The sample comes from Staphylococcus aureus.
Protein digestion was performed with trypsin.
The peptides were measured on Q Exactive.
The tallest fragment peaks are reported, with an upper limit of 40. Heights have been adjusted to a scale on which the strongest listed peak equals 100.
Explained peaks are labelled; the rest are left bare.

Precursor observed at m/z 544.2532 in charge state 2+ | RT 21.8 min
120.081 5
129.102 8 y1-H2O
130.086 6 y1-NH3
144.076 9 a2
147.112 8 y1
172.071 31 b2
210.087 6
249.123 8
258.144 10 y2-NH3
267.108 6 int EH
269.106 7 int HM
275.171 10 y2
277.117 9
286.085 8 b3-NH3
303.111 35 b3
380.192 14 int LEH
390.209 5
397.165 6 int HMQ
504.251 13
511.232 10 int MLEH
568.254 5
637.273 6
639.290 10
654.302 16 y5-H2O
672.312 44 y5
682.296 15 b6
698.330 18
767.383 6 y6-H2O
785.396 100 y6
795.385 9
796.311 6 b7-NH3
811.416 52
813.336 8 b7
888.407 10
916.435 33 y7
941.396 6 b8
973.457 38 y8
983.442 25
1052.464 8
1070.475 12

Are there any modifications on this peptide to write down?
No modifications to list.

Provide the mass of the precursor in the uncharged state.
With 1.00728 as the proton mass, (m/z − 1.00728) × 2 = 1086.492 Da.

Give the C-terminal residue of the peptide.
Lysine (K)

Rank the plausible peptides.
NGMLEHMQK - firm, 99%
Probable co-eluting peptide: FELGHNGASR [z=2] - b2 277.117, y4 390.209, y5 504.251, y7 698.330, y8 811.416